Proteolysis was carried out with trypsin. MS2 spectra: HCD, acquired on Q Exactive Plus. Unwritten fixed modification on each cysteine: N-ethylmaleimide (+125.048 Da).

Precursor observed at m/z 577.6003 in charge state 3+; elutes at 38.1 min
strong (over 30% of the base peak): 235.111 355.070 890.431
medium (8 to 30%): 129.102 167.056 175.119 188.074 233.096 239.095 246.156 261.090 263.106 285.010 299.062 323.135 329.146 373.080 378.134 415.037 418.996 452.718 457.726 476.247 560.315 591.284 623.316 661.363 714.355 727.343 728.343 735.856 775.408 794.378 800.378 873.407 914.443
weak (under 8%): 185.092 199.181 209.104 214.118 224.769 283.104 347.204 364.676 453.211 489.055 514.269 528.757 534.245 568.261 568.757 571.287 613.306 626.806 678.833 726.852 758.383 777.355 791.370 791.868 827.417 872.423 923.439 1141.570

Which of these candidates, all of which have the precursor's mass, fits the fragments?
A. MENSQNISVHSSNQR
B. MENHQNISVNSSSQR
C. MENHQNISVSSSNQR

The answer is MENSQNISVHSSNQR, option A. b and y ion matches: 14 for A, 5 for B and 6 for C.

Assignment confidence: very strong, 99%
Peak annotations:
- 175.12: y1
- 233.10: a2
- 261.09: b2
- 364.68: y6(2+)
- 457.73: y8(2+)
- 514.27: y9(2+)
- 571.29: y10(2+)
- 591.28: y5
- 626.81: y11-17(2+)
- 678.83: y12(2+)
- 726.85: y13-18(2+)
- 727.34: y13-17(2+)
- 728.34: y6
- 735.86: y13(2+)
- 791.37: y14-18(2+)
- 791.87: y14-17(2+)
- 800.38: y14(2+)
- 827.42: y7
- 914.44: y8
- 1141.57: y10